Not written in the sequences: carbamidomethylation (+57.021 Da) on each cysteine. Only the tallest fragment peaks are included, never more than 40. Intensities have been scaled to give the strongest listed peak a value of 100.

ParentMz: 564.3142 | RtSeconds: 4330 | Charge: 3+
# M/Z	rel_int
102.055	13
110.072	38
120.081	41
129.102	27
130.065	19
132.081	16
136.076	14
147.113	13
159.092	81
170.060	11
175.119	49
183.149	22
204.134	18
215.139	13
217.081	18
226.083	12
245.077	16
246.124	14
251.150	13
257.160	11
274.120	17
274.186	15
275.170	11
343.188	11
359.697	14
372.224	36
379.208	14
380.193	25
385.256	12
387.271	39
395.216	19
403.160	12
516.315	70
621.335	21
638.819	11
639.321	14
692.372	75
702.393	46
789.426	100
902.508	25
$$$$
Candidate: LQHIQ(deam)APLSWELVR
Chance of being right: 0.55
Competing matches: LQ(deam)HIQAPLSWELVR 0.45
The site of the modification is ambiguous.
Protein: Thiol S-methyltransferase TMT1A (TMT1A, Q9H8H3) | Protein's organism: Homo sapiens | Neutral mass: 1689.921 Da
Annotated peaks (first sequence): 175.12 -> y1, 274.19 -> y2, 387.27 -> y3, 516.32 -> y4, 702.39 -> y5, 379.21 -> b3, 621.34 -> b5, 692.37 -> b6, 789.43 -> b7, 395.22 -> b7++, 902.51 -> b8, 257.16 -> y2-NH3, 343.19 -> y5-NH3++, 246.12 -> int(SW-CO), 251.15 -> int(HI), 274.12 -> int(SW), 380.19 -> int(HIQ(deam)), 403.16 -> int(SWE), 102.06 -> immonium E, 110.07 -> immonium H, 159.09 -> immonium W

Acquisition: Material from Homo sapiens was analysed. Sample details: material: liver tissue; method: LC-MS/MS, Q Exactive HF. Protease used: trypsin. Fragmented using HCD.